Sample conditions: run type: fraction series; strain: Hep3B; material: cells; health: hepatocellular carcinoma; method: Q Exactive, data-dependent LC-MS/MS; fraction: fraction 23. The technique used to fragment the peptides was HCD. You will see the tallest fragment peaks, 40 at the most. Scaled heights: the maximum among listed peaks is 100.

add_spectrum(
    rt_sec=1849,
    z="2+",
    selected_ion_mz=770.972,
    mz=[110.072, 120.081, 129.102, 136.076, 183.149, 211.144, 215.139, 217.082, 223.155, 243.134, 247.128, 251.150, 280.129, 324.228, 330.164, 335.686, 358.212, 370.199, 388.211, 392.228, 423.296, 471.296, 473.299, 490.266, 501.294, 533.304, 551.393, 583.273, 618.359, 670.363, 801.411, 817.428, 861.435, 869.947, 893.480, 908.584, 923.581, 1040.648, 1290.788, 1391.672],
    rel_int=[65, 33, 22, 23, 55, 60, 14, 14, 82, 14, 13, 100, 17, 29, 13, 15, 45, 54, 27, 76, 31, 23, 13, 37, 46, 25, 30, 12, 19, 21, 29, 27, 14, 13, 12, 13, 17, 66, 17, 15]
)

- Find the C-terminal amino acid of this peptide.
  Asparagine, i.e. N.

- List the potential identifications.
  * HIHIPLLVKPLFN (confidence 0.99)

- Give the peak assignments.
  251.150: b2
223.155: a2
1040.648: y9
110.072: immonium H
370.199: b3-H2O
501.294: b4
490.266: y4
120.081: immonium F
423.296: internal PLLV
551.393: internal PLLVK
324.228: internal IPL
388.211: b3
618.359: y5
1290.788: y11
923.581: b8
280.129: y2
473.299: a4
Probable co-eluting peptide: PLFLVHPIEGSTTVFHSLASR (3+), giving b2 211.144, b3 358.212, b4 471.296, y5 533.304, y6 670.363, y7 817.428